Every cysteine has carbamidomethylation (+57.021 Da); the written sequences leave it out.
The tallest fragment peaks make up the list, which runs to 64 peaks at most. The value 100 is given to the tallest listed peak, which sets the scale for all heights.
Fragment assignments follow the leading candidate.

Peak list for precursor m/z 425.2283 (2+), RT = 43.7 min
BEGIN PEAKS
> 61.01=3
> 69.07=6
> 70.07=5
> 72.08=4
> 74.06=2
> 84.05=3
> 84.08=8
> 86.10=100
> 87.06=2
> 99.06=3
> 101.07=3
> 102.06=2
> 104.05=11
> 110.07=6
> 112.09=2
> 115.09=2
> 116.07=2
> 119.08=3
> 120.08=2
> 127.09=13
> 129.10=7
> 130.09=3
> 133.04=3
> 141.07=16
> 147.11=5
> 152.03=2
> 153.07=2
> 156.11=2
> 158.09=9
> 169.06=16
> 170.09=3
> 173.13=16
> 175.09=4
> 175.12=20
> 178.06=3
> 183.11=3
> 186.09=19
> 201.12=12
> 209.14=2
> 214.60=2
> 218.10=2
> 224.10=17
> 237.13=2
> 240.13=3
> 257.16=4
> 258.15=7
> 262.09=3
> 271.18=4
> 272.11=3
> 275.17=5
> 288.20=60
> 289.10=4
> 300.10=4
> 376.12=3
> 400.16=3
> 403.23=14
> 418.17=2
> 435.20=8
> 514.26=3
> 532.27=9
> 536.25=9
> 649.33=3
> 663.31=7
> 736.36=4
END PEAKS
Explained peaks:
  74.06 immonium T
  84.05 immonium Q-NH3
  84.08 immonium K-NH3
  86.10 immonium L/I
  101.07 immonium Q
  129.10 y1-H2O
  130.09 y1-NH3
  133.04 immonium C(cam)
  147.11 y1
  173.13 a2
  183.11 b2-H2O
  201.12 b2
  257.16 y2-H2O
  258.15 y2-NH3
  275.17 y2
  418.17 y3-NH3
  435.20 y3
  536.25 y4
  649.33 y5
  736.36 y6
Putative IDs:
- ISLTCQK: high, 95%
Elemental formula: C35H64N10O12S | Theoretical neutral mass: 848.4426 Da | Mass error: -0.6 ppm | Backbone bonds with an ion: 6 of 6 | From protein: Alkyl hydroperoxide reductase subunit F (ahpF, P66012) | Protein's organism: Staphylococcus aureus | Measured neutral mass: 848.442 Da | Peptide ends: one end was not made by the enzyme

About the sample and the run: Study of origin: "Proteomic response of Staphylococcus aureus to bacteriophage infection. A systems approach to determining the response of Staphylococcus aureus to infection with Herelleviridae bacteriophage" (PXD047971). Organism(s): Staphylococcus aureus. Recorded for this sample: strain: SA191REV (sequence type 239); material: cells; medium: LB. The digestion used trypsin. Run on Q Exactive HF.